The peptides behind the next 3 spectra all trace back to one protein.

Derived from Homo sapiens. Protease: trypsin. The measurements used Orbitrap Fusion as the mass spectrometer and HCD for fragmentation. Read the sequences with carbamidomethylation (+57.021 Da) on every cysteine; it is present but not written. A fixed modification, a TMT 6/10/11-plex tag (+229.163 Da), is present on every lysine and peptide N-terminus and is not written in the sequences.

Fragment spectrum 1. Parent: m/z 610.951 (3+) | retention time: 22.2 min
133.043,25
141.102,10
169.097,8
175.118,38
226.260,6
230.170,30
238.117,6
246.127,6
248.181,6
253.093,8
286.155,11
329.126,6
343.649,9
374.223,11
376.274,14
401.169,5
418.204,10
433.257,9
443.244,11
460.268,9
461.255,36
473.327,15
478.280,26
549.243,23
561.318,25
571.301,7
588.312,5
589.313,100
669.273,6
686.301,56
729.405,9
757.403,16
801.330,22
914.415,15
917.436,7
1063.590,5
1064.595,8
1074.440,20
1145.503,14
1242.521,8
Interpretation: SGSQPACLDHMQDR
How sure: 99%
What each peak is:
133.043,25 (immonium C(cam))
141.102,10 (internal-PA-CO)
169.097,8 (internal-PA)
175.118,38 (y1)
226.260,6 (n/a)
230.170,30 (cleaved tag)
238.117,6 (n/a)
246.127,6 (n/a)
248.181,6 (n/a)
253.093,8 (internal-DH)
286.155,11 (n/a)
329.126,6 (internal-PAC)
343.649,9 (n/a)
374.223,11 (b2)
376.274,14 (n/a)
401.169,5 (y6²⁺)
418.204,10 (y3)
433.257,9 (a3)
443.244,11 (b3-H2O)
460.268,9 (n/a)
461.255,36 (b3)
473.327,15 (n/a)
478.280,26 (n/a)
549.243,23 (y4)
561.318,25 (a4)
571.301,7 (b4-H2O)
588.312,5 (n/a)
589.313,100 (b4)
669.273,6 (y5-NH3)
686.301,56 (y5)
729.405,9 (a6)
757.403,16 (b6)
801.330,22 (y6)
914.415,15 (y7)
917.436,7 (b7)
1063.590,5 (n/a)
1064.595,8 (n/a)
1074.440,20 (y8)
1145.503,14 (n/a)
1242.521,8 (y10)

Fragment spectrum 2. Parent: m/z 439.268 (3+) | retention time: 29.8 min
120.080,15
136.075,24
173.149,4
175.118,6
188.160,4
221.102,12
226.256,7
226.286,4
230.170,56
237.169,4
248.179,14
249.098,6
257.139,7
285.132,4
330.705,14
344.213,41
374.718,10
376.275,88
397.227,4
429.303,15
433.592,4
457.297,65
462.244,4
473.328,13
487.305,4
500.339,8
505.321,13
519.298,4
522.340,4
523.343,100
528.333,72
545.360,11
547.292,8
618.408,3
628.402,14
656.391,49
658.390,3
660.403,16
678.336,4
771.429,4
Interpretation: NLAQHFK
How sure: 99%
What each peak is:
120.080,15 (immonium F)
136.075,24 (n/a)
173.149,4 (n/a)
175.118,6 (n/a)
188.160,4 (n/a)
221.102,12 (n/a)
226.256,7 (n/a)
226.286,4 (n/a)
230.170,56 (cleaved tag)
237.169,4 (n/a)
248.179,14 (n/a)
249.098,6 (n/a)
257.139,7 (internal-HF-CO)
285.132,4 (internal-HF)
330.705,14 (y3²⁺)
344.213,41 (b1)
374.718,10 (n/a)
376.275,88 (y1)
397.227,4 (b5²⁺)
429.303,15 (a2)
433.592,4 (precursor-NH3³⁺)
457.297,65 (b2)
462.244,4 (n/a)
473.328,13 (n/a)
487.305,4 (n/a)
500.339,8 (a3)
505.321,13 (n/a)
519.298,4 (n/a)
522.340,4 (n/a)
523.343,100 (y2)
528.333,72 (b3)
545.360,11 (n/a)
547.292,8 (n/a)
618.408,3 (n/a)
628.402,14 (a4)
656.391,49 (b4)
658.390,3 (n/a)
660.403,16 (y3)
678.336,4 (n/a)
771.429,4 (y4-NH3)

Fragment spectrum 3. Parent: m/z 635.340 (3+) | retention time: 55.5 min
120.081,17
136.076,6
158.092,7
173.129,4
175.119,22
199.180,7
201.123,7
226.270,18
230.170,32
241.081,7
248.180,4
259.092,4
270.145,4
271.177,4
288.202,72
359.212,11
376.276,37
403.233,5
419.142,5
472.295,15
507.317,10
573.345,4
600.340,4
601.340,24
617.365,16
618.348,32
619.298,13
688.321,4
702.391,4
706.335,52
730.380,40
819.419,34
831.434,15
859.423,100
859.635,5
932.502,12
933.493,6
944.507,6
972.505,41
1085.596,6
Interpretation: ELEEELLLSSEDLR
How sure: 99%
What each peak is:
120.081,17 (n/a)
136.076,6 (n/a)
158.092,7 (y1-NH3)
173.129,4 (internal-LS-CO)
175.119,22 (y1)
199.180,7 (n/a)
201.123,7 (internal-LS)
226.270,18 (n/a)
230.170,32 (cleaved tag)
241.081,7 (internal-EE-H2O)
248.180,4 (n/a)
259.092,4 (internal-EE)
270.145,4 (n/a)
271.177,4 (y2-NH3)
288.202,72 (y2)
359.212,11 (b1)
376.276,37 (n/a)
403.233,5 (y3)
419.142,5 (internal-SSED)
472.295,15 (b2)
507.317,10 (n/a)
573.345,4 (a3)
600.340,4 (n/a)
601.340,24 (b3)
617.365,16 (n/a)
618.348,32 (n/a)
619.298,13 (y5)
688.321,4 (y6-H2O)
702.391,4 (n/a)
706.335,52 (y6)
730.380,40 (b4)
819.419,34 (y7)
831.434,15 (a5)
859.423,100 (b5)
859.635,5 (n/a)
932.502,12 (y8)
933.493,6 (n/a)
944.507,6 (a6)
972.505,41 (b6)
1085.596,6 (b7)

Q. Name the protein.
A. Breast cancer anti-estrogen resistance protein 3 (BCAR3, O75815).

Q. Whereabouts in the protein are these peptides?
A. ELEEELLLSSEDLR (137-150), NLAQHFK (194-200), SGSQPACLDHMQDR (315-328).

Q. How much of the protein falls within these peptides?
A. 35 of 825 residues, which is 4%.